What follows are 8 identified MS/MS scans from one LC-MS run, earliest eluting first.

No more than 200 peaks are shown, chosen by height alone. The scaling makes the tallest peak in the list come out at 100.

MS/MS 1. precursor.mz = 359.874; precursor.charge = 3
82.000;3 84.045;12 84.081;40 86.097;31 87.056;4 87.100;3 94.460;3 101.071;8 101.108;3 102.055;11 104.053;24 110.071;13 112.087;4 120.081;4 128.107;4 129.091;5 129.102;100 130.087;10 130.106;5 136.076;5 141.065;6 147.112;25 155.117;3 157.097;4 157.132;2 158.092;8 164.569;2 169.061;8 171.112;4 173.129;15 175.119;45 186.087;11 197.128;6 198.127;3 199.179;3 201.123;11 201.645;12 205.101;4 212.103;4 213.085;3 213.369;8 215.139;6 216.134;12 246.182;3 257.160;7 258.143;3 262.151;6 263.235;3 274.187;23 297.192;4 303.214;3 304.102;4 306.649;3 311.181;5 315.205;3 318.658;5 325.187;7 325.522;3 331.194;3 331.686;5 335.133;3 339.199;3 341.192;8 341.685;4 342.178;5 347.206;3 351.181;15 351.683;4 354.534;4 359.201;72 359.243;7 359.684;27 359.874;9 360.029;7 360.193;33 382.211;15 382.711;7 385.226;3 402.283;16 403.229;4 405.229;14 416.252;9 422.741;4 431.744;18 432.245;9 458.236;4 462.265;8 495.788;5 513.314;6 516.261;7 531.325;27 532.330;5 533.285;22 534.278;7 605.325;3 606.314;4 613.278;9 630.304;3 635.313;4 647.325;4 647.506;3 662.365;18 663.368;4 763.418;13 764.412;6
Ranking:
- SKVTMEVRK - secure, 99%
Elemental formula: C45H84N14O14S
Order not shown by the fragments: none
Annotated peaks: 84.045: imm E-H2O, 84.081: imm K-NH3, 101.108: imm K, 102.055: imm E, 104.053: imm M, 112.087: imm R-NH3, 129.102: y1-H2O, 130.087: y1-NH3, 130.106: y1-H2O M+1, 147.112: y1, 198.127: b2-H2O, 201.645: y3(2+), 216.134: b2, 257.160: y4-H2O(2+), 297.192: b3-H2O, 303.214: y2, 315.205: b3, 331.686: y5(2+), 359.874: parent(3+), 382.211: y6(2+), 382.711: y6(2+) M+1, 402.283: y3, 416.252: b4, 422.741: y7-H2O(2+), 431.744: y7(2+), 432.245: y7(2+) M+1, 495.788: y8(2+), 513.314: y4-H2O, 516.261: int MEVR, 531.325: y4, 532.330: y4 M+1, 662.365: y5, 663.368: y5 M+1, 763.418: y6

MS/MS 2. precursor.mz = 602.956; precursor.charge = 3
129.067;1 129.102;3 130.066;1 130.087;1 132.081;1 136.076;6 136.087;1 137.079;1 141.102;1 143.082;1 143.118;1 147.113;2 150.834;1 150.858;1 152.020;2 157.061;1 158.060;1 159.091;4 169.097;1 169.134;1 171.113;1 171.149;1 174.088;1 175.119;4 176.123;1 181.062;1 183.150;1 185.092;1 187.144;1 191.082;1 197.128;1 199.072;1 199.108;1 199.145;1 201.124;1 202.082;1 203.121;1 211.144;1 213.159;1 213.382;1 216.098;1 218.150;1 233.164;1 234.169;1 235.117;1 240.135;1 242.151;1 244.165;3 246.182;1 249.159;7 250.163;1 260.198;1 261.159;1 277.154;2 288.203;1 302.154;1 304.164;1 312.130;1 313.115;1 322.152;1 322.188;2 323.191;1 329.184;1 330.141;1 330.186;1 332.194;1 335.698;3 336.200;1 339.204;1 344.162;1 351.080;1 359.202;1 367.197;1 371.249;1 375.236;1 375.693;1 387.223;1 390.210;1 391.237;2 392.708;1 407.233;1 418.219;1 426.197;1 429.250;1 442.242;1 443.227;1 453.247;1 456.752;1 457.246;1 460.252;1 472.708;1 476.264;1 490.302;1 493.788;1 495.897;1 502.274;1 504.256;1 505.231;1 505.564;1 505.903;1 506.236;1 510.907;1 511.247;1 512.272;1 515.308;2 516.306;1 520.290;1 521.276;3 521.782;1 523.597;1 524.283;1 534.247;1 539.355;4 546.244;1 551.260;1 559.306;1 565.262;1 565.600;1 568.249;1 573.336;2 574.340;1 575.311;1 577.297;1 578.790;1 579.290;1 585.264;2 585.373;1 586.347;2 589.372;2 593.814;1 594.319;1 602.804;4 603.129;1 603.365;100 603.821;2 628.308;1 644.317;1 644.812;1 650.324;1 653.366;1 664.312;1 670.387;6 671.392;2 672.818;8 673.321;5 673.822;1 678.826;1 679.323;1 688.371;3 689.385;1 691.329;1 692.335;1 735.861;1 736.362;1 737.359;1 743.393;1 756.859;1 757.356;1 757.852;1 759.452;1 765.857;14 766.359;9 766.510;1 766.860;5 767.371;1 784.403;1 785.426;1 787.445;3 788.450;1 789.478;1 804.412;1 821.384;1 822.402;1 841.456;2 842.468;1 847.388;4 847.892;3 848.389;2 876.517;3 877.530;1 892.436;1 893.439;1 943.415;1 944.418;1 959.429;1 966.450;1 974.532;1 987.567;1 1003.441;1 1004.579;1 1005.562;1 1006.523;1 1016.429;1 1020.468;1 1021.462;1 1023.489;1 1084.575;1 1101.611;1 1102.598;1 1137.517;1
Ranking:
- IYWGMDEKGPDRPSR - secure, 99%
Elemental formula: C79H119N23O24S
Order not shown by the fragments: G9-D11, P13-S14
Annotated peaks: 136.076: imm Y, 137.079: imm Y M+1, 159.091: imm W, 175.119: y1, 176.123: y1 M+1, 249.159: a2, 250.163: a2 M+1, 277.154: b2, 359.202: y3, 392.708: y7(2+), 456.752: y8(2+), 510.907: y13(3+), 512.272: y9-H2O(2+), 515.308: y4, 516.306: y4 M+1, 521.276: y9(2+), 521.782: y9(2+) M+1, 565.262: y14(3+), 565.600: y14(3+) M+1, 578.790: y10(2+), 579.290: y10(2+) M+1, 644.317: y11(2+), 664.312: y12-NH3(2+), 672.818: y12(2+), 673.321: y12(2+) M+1, 673.822: y12(2+) M+2, 756.859: y13-H2O(2+), 757.356: y13-H2O(2+) M+1, 757.852: y13-H2O(2+) M+2, 765.857: y13(2+), 766.359: y13(2+) M+1, 766.860: y13(2+) M+2, 784.403: y7, 847.388: y14(2+), 847.892: y14(2+) M+1, 848.389: y14(2+) M+2
Likely interfering peptide: NSQSTVVVFPK [z=2] - 147.113: y1, 202.082: b2, 244.165: y2, 330.141: b3, 490.302: y4, 589.372: y5, 876.517: y8, 1004.579: y9

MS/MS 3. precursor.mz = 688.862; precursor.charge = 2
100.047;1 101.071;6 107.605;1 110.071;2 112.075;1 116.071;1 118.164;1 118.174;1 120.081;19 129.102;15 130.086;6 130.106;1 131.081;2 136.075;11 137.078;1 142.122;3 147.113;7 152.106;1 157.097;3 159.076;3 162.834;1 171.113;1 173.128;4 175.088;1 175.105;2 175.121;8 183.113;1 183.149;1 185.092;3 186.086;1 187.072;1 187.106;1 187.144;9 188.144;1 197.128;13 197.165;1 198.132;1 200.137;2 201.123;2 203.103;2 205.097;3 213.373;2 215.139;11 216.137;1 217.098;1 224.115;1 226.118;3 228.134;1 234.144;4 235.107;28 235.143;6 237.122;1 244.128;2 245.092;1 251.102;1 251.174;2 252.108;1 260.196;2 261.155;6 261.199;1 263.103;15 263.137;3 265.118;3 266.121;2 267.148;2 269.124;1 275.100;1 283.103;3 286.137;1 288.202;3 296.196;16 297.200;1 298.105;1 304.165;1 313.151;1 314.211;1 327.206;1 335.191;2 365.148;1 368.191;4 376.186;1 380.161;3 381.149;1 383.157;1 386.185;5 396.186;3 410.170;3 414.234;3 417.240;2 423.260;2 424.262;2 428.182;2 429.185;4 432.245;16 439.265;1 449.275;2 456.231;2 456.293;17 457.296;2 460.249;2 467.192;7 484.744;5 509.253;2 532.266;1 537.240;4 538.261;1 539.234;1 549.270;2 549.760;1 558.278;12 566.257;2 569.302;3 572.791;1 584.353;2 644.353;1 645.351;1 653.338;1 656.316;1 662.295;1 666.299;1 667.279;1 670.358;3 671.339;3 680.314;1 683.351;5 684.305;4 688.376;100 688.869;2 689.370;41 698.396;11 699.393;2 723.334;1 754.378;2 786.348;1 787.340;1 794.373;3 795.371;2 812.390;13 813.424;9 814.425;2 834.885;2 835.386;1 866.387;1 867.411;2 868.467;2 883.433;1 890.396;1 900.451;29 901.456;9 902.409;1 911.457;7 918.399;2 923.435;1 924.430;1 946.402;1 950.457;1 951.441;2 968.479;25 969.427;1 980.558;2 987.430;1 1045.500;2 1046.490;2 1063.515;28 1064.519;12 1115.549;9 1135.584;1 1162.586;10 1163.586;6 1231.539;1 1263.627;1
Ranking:
- LTVYSDNQPALR - secure, 99%
Elemental formula: C60H97N17O20
Order not shown by the fragments: P9-A10
Annotated peaks: 101.071: imm Q, 136.075: imm Y, 137.078: imm Y M+1, 175.121: y1, 187.144: a2, 197.128: b2-H2O, 198.132: b2-H2O M+1, 215.139: b2, 288.202: y2, 296.196: b3-H2O, 297.200: b3-H2O M+1, 314.211: b3, 439.265: y4-NH3, 456.293: y4, 457.296: y4 M+1, 532.266: y9(2+), 572.791: y10-H2O(2+), 584.353: y5, 698.396: y6, 699.393: y6 M+1, 813.424: y7, 814.425: y7 M+1, 883.433: y8-NH3, 900.451: y8, 901.456: y8 M+1, 1045.500: y9-H2O, 1046.490: y9-NH3, 1063.515: y9, 1064.519: y9 M+1, 1162.586: y10, 1163.586: y10 M+1, 1263.627: y11

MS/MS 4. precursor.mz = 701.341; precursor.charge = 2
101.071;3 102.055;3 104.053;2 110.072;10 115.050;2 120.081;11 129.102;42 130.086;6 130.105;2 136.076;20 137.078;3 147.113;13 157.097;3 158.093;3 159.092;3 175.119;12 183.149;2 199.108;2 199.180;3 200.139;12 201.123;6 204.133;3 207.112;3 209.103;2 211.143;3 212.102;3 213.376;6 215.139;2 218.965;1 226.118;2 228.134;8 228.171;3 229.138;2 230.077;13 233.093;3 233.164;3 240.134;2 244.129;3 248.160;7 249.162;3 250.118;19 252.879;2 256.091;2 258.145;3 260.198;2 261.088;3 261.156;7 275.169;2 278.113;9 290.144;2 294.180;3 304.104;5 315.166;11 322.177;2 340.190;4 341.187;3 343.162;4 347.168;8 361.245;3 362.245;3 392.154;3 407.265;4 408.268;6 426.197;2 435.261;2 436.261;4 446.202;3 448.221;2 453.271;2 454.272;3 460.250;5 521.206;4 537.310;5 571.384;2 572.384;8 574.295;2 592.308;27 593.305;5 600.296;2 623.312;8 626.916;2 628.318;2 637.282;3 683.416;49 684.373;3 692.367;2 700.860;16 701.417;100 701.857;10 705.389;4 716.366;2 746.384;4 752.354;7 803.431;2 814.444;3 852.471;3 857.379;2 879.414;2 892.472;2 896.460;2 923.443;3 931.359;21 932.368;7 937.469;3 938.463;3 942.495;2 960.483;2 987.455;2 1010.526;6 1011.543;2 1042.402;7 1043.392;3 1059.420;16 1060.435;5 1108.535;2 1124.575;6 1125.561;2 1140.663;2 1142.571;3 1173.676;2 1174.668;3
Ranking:
- NYNGTFLPGYQK - secure, 99%
Elemental formula: C65H92N16O19
Order not shown by the fragments: N1-Y2, G4-T5, P8-Y10
Annotated peaks: 101.071: imm Q, 120.081: imm F, 129.102: y1-H2O, 130.086: y1-NH3, 130.105: y1-H2O M+1, 136.076: imm Y, 137.078: imm Y M+1, 147.113: y1, 250.118: a2, 258.145: y2-NH3, 261.088: b2-NH3, 275.169: y2, 278.113: b2, 392.154: b3, 446.202: int PGYQ, 592.308: y5, 705.389: y6, 852.471: y7, 1010.526: y9, 1124.575: y10

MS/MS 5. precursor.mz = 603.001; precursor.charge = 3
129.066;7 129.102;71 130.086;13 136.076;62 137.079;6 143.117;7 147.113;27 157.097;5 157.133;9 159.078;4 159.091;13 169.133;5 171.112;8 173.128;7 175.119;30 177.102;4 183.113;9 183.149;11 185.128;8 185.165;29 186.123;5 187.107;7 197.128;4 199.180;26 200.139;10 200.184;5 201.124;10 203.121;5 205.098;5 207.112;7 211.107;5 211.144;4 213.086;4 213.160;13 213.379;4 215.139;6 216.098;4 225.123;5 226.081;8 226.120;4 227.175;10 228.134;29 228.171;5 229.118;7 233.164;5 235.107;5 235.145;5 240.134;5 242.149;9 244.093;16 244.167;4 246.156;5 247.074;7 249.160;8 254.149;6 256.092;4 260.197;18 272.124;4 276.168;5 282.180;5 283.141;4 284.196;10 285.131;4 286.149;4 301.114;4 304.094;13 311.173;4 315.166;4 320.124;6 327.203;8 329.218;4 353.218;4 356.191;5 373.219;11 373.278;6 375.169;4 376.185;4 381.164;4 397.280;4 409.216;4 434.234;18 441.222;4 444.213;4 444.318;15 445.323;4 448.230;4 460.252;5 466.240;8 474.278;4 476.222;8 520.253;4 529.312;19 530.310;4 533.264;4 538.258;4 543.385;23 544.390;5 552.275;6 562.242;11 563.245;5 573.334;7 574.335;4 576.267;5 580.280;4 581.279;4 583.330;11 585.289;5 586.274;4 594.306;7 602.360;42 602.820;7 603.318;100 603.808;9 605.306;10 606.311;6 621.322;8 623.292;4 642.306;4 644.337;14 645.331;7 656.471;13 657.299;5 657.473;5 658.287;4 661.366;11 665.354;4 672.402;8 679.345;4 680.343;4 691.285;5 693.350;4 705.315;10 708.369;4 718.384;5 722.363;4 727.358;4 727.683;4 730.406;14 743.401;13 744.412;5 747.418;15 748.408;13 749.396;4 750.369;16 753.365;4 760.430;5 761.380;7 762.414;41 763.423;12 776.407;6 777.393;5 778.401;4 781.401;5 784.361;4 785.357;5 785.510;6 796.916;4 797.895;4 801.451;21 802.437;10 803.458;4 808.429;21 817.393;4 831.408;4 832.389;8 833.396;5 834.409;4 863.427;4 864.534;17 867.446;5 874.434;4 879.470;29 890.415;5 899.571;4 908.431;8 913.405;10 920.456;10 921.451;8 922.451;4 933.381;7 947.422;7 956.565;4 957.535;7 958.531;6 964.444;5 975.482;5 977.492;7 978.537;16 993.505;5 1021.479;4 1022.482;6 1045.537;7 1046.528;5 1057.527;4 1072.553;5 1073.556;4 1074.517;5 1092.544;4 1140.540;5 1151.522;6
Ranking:
- KVTYEETGNELVAILK - secure, 99%
Elemental formula: C81H135N19O27
Order not shown by the fragments: K1-V2, Y4-E5
Annotated peaks: 129.102: y1-H2O, 130.086: y1-NH3, 136.076: imm Y, 137.079: imm Y M+1, 147.113: y1, 211.144: b2-NH3, 228.171: b2, 260.197: y2, 284.196: int LVA, 301.114: int GNE, 329.218: b3, 373.278: y3, 397.280: int LVAI, 444.318: y4, 445.323: y4 M+1, 474.278: b4-H2O, 529.312: y10(2+), 543.385: y5, 544.390: y5 M+1, 576.267: b10(2+), 621.322: b5, 656.471: y6, 657.473: y6 M+1, 750.369: b6, 781.401: y14-H2O(2+), 785.510: y7, 890.415: b8-H2O, 899.571: y8, 908.431: b8, 956.565: y9, 1022.482: b9, 1151.522: b10
Likely interfering peptide: LNVAFNLTASR [z=2] - 175.119: y1, 228.134: b2, 327.203: b3, 434.234: y4, 661.366: y6, 808.429: y7, 879.470: y8, 978.537: y9

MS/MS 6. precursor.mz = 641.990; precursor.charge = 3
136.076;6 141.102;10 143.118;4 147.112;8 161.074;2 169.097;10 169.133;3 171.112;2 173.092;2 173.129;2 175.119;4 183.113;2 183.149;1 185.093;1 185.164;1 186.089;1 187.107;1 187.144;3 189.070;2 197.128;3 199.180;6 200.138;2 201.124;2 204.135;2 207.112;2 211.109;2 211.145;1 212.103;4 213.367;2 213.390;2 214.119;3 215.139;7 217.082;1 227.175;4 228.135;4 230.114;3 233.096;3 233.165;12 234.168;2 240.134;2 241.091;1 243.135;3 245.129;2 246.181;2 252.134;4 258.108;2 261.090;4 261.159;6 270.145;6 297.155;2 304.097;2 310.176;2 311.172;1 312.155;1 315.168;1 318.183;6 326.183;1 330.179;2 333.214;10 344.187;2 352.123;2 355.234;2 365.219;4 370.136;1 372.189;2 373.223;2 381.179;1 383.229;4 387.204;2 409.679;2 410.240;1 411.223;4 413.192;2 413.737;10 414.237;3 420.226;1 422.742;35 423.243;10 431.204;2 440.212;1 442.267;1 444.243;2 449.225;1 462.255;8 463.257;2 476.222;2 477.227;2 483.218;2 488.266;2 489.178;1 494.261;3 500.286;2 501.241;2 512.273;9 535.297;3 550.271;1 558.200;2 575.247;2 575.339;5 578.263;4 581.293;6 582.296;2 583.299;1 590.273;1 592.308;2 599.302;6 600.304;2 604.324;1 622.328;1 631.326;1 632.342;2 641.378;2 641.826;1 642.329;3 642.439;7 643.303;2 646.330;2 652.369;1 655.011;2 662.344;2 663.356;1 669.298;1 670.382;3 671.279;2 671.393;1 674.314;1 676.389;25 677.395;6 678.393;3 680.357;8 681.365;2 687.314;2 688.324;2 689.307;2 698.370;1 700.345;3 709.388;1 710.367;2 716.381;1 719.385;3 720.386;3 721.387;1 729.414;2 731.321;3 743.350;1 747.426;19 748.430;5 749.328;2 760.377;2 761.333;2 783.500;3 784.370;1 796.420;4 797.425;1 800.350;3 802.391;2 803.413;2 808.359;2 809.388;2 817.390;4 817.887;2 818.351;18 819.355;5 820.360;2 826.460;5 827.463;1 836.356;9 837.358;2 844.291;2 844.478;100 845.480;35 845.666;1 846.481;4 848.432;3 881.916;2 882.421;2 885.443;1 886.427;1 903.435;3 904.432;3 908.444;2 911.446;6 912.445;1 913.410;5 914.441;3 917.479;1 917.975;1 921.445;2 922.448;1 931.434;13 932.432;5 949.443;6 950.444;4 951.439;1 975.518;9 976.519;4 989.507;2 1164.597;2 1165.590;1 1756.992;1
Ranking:
- FLGMEGGGSLMPATIESVK - secure, 99%
Elemental formula: C84H138N20O27S2
Order not shown by the fragments: F1-L2
Annotated peaks: 141.102: int PA-CO, 143.118: int LG-CO, 147.112: y1, 161.074: int GM-CO, 169.097: int PA, 171.112: int LG, 173.092: int AT, 173.129: int SL-CO, 183.113: int SL-H2O, 187.107: int SV, 187.144: int TI-CO, 189.070: int GM, 197.128: int TI-H2O, 201.124: int SL, 215.139: int TI, 217.082: int ES, 233.096: int ME-CO, 233.165: a2, 234.168: a2 M+1, 243.135: int IE, 246.181: y2, 252.134: int PAT-H2O, 261.090: int ME, 261.159: b2, 270.145: int PAT, 315.168: int GGSL, 318.183: b3, 333.214: y3, 383.229: int PATI, 413.737: y8-H2O(2+), 414.237: y8-H2O(2+) M+1, 422.742: y8(2+), 423.243: y8(2+) M+1, 444.243: y4-H2O, 449.225: b4, 462.255: y4, 463.257: y4 M+1, 488.266: y9(2+), 512.273: int PATIE, 550.271: a5, 575.339: y5, 578.263: b5, 599.302: int PATIES, 600.304: int PATIES M+1, 676.389: y6, 677.395: y6 M+1, 678.393: y6 M+2, 729.414: y7-H2O, 731.321: b8-H2O, 747.426: y7, 748.430: y7 M+1, 749.328: b8, 808.359: a9, 818.351: b9-H2O, 819.355: b9-H2O M+1, 820.360: b9-H2O M+2, 826.460: y8-H2O, 827.463: y8-H2O M+1, 836.356: b9, 837.358: b9 M+1, 844.478: y8, 845.480: y8 M+1, 846.481: y8 M+2, 921.445: a10, 922.448: a10 M+1, 931.434: b10-H2O, 932.432: b10-H2O M+1, 949.443: b10, 950.444: b10 M+1, 951.439: b10 M+2, 975.518: y9, 976.519: y9 M+1

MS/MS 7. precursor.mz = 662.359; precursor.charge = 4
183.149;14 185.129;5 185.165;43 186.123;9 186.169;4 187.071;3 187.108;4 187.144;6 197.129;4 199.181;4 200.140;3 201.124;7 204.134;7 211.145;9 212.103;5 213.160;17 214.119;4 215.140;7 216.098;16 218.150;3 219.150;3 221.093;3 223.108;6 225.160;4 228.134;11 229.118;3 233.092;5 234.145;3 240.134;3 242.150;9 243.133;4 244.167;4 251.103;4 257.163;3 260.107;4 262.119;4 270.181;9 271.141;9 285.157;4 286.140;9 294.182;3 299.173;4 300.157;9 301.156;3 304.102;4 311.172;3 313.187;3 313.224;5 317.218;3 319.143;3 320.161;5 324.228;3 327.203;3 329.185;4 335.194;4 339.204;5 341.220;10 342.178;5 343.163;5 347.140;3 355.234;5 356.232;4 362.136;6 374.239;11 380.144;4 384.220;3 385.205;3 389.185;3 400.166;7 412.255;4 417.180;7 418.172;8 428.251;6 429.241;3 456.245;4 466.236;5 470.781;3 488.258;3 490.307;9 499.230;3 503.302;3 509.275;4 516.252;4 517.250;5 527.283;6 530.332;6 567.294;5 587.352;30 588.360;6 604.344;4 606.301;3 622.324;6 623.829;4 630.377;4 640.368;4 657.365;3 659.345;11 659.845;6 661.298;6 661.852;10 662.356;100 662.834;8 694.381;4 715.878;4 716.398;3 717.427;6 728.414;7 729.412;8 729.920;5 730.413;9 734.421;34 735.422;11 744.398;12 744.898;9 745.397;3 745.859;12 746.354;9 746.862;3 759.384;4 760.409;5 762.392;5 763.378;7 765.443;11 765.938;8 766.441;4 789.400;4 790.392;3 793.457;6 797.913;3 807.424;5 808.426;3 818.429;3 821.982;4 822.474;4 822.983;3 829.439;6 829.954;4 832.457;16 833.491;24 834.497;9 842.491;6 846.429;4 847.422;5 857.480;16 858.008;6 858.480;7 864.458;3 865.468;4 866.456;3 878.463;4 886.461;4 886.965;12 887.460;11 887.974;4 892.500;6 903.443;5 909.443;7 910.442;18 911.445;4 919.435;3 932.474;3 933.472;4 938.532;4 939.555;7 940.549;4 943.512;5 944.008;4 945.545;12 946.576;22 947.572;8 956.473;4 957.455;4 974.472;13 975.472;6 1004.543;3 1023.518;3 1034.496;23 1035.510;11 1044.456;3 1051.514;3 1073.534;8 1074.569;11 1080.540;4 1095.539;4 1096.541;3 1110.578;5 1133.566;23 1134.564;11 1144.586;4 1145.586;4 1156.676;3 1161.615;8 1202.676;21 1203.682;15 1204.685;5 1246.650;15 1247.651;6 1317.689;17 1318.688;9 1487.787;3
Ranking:
- SAGMAVANKPGGTSFNPLLVFGGVGLGK - probable, 90%
Elemental formula: C119H192N32O34S
Order not shown by the fragments: S1-G3, A7-N16, P17-L18, G23-V24, G27-K28
Annotated peaks: 186.123: y2-H2O, 187.108: y2-NH3, 204.134: y2, 212.103: int PGG, 214.119: int GGV, 216.098: b3, 228.134: int GLG, 242.150: int AVA, 260.107: int AGM, 262.119: int FGG, 270.181: int VGL, 271.141: int GGVG, 285.157: int VAN, 294.182: y7(2+), 317.218: y3, 319.143: a4, 324.228: int PLL, 327.203: int GVGL, 347.140: b4, 356.232: y4-H2O, 374.239: y4, 400.166: b5-H2O, 418.172: b5, 499.230: b6-H2O, 517.250: b6, 530.332: y6, 587.352: y7, 588.360: y7 M+1, 606.301: b14-H2O(2+), 662.356: parent(4+), 734.421: y8, 735.422: y8 M+1, 745.859: b16(2+), 746.354: b16(2+) M+1, 746.862: b16(2+) M+2, 833.491: y9, 834.497: y9 M+1, 910.442: b10-NH3, 911.445: b10-NH3 M+1, 946.576: y10, 947.572: y10 M+1, 1023.518: b12-H2O

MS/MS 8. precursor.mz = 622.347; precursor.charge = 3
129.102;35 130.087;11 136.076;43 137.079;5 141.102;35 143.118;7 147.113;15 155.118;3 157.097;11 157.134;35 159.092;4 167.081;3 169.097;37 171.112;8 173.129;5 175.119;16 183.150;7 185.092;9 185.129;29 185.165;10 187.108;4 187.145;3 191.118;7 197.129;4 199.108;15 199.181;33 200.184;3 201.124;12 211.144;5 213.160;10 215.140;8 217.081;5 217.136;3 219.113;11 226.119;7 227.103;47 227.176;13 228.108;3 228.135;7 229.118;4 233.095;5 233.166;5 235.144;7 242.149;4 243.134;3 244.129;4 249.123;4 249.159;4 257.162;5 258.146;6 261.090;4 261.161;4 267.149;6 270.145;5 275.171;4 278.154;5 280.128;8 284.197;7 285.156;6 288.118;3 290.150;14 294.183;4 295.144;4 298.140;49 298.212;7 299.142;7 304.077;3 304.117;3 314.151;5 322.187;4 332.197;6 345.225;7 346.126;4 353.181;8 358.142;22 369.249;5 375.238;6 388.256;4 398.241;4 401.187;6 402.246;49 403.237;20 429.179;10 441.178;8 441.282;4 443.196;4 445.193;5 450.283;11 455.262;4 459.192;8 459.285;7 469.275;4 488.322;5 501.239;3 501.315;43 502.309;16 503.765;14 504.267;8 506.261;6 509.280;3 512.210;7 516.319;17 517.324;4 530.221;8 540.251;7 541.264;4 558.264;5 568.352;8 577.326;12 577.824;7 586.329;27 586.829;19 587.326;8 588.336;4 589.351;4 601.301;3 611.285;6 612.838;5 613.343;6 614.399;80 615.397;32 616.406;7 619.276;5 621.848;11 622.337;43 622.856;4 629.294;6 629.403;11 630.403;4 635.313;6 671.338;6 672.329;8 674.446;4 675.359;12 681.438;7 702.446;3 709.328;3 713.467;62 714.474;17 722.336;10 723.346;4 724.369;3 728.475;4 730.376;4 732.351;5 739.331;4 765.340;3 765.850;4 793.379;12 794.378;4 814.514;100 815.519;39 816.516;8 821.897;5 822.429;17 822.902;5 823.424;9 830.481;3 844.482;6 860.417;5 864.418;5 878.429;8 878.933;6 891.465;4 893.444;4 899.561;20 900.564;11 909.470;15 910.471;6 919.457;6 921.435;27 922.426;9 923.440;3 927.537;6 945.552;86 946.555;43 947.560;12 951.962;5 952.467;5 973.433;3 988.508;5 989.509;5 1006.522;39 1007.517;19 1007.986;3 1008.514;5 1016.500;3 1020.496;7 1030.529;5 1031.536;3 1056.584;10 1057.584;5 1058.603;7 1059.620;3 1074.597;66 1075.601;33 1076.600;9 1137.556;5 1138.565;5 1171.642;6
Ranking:
- LIAFAIVMPSFSEALQK - probable, 90%
Elemental formula: C88H141N19O23S
Order not shown by the fragments: F4-A5, S12-A14
Annotated peaks: 129.102: y1-H2O, 130.087: y1-NH3, 147.113: y1, 199.181: a2, 200.184: a2 M+1, 227.176: b2, 257.162: y2-H2O, 258.146: y2-NH3, 275.171: y2, 298.212: b3, 388.256: y3, 441.282: y4-H2O, 488.322: a5, 503.765: y9(2+), 504.267: y9(2+) M+1, 516.319: b5, 517.324: b5 M+1, 629.403: b6, 630.403: b6 M+1, 675.359: y6, 728.475: b7, 822.429: y7, 891.465: y8-H2O, 909.470: y8, 910.471: y8 M+1, 988.508: y9-H2O, 989.509: y9-H2O M+1, 1006.522: y9, 1007.517: y9 M+1, 1008.514: y9 M+2, 1137.556: y10, 1138.565: y10 M+1
Likely interfering peptide: LAGGVAVLYVGAASEVEMK [z=3] - 185.129: b2, 242.149: b3, 278.154: y2, 398.241: b5, 469.275: b6, 506.261: y4, 722.336: y6, 793.379: y7, 864.418: y8, 921.435: y9

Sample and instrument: This sample is of Maribacter sp. MAR_2009_72 origin. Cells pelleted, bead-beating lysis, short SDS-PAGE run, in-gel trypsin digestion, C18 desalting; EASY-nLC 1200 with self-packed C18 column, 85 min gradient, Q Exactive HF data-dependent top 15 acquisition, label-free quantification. Recorded for this sample: strain: MAR_2009_72 (DSM 29384); material: cells; medium: HaHa_100V with 0.3 g/L casamino acids; treatment: galactose; dose: 2 g/L; time: harvest at OD600 0.25. Digestion enzyme: trypsin. Instrument: Q Exactive HF (fragmentation by HCD).